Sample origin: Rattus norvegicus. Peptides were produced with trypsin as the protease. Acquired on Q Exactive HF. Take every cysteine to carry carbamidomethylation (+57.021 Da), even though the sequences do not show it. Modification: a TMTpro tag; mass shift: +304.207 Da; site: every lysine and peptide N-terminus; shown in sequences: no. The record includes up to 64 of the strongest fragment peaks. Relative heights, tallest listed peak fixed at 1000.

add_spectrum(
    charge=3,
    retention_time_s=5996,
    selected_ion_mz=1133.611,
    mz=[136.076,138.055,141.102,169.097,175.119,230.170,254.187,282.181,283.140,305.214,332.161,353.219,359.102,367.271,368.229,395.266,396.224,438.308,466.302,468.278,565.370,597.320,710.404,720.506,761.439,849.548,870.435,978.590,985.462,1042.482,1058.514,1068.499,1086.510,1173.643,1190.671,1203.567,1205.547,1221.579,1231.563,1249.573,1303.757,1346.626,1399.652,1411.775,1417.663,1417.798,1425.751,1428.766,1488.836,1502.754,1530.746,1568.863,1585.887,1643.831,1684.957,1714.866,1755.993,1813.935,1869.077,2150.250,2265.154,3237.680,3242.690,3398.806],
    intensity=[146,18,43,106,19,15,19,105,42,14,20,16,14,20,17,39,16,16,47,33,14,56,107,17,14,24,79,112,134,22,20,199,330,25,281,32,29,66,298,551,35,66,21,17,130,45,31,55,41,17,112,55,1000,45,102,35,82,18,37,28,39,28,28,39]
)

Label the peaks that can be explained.
- 175.119: y1
- 720.506: y3
- 849.548: y4
- 978.590: y5
- 1190.671: y7
- 1303.757: y8
- 1417.798: y9
- 1488.836: y10
- 1585.887: y11
- 1684.957: y12
- 1755.993: y13
- 1869.077: y14
- 2150.250: y17
- 468.278: b1
- 597.320: b2
- 710.404: b3
- 870.435: b4
- 985.462: b5
- 1086.510: b6
- 1249.573: b7
- 1346.626: b8
- 1417.663: b9
- 1530.746: b10
- 1643.831: b11
- 1714.866: b12
- 1813.935: b13
- 1173.643: y7-NH3
- 1568.863: y11-NH3
- 1068.499: b6-H2O
- 1231.563: b7-H2O
- 1399.652: b9-H2O
- 1058.514: a6
- 1221.579: a7
- 1502.754: a10
- 3398.806: precursor
- 141.102: int. PA-CO
- 169.097: int. PA
- 282.181: int. PAL
- 283.140: int. PAN
- 332.161: int. YPA
- 395.266: int. PALL
- 396.224: int. PANI
- 466.302: int. PALLA
- 565.370: int. PALLAV
- 136.076: Y immonium
- 305.214: whole tag

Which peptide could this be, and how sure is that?
- YELCDTYPALLAVPANIPDEELKR 0.99

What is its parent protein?
Phosphatidylinositol-3,5-bisphosphate 3-phosphatase MTMR2 (Mtmr2, A6JN73), residues 234 to 257.